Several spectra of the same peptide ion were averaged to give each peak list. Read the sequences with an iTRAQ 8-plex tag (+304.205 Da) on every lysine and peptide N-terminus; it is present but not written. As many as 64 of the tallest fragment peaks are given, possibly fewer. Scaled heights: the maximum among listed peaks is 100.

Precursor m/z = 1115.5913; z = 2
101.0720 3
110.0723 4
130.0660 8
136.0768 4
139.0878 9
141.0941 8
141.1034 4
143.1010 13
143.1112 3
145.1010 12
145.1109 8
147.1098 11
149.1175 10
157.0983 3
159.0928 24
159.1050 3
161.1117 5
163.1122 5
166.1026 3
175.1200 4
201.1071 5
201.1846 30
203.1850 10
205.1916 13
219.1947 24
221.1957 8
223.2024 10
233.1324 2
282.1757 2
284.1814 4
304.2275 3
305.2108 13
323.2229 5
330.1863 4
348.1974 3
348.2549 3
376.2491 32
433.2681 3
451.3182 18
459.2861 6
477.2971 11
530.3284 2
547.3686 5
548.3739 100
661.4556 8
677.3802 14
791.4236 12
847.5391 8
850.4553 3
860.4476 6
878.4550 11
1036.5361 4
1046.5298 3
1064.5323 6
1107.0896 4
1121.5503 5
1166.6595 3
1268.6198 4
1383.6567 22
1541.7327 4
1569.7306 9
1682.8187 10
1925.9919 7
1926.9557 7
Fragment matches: 451.32 is y1 | 548.37 is y2 | 661.46 is y3 | 847.54 is y4 | 1166.66 is y7 | 376.25 is b1 | 477.30 is b2 | 677.38 is b4 | 791.42 is b5 | 878.46 is b6 | 1064.53 is b7 | 1121.55 is b8 | 1268.62 is b9 | 1383.66 is b10 | 1569.73 is b11 | 1682.82 is b12 | 459.29 is b2-H2O | 530.33 is b3-H2O | 860.45 is b6-H2O | 1046.53 is b7-H2O | 348.25 is a1 | 850.46 is a6 | 1036.54 is a7 | 1541.73 is a11 | 1107.09 is p-NH3^2 | 159.09 is W immonium | 305.21 is whole tag
Interpretation: ATAENSWGFDWLPK (secure, 99%)
PTMs: only the fixed ones
Bonds covered: 12 of 13
Stretches of unproven order: A3-E4

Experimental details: This sample is of Escherichia coli origin. Fragmentation = HCD.